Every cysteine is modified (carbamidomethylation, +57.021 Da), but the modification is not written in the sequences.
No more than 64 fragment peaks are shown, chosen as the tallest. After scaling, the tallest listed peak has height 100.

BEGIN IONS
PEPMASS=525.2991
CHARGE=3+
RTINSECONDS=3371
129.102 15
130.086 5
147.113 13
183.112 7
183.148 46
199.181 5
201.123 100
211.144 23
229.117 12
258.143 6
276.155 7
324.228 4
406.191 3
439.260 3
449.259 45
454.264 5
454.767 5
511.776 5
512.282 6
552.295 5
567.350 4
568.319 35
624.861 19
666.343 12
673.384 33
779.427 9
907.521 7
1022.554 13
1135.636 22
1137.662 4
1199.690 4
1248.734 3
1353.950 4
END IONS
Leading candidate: DLPILDKINYLEK (prob. 99%)
Elemental formula: C73H120N16O22 | Theoretical neutral mass: 1572.8763 Da | Share of listed intensity explained: 95% | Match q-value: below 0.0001 | Protein's organism: Caenorhabditis elegans | Precursor neutral mass: 1572.875 Da | Order taken from the database: D1-L2, Y10-L11
Fragment ions:
y1: 147.113
y2: 276.155
y4: 552.295
y5: 666.343
y6: 779.427
y7: 907.521
y7²⁺: 454.264
y8: 1022.554
y8²⁺: 511.776
y9: 1135.636
y9²⁺: 568.319
y10: 1248.734
y10²⁺: 624.861
y11²⁺: 673.384
y11³⁺: 449.259
b2: 229.117
b4: 439.260
y1-H2O: 129.102
y1-NH3: 130.086
y2-H2O: 258.143
a2: 201.123
internal-LP-CO: 183.148
internal-LP: 211.144
internal-LPI: 324.228
internal-PILDK: 567.350
y7²⁺ 13C: 454.767
y8²⁺ 13C: 512.282

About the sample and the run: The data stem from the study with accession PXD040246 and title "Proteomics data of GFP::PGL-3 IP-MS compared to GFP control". Taxon: Caenorhabditis elegans. Conditions of this sample: material: embryos; treatment: heat stress (26 °C); extract: GFP-Trap immunoprecipitation. The digest was prepared with trypsin. Instrument: Orbitrap Exploris 480; fragmentation: HCD.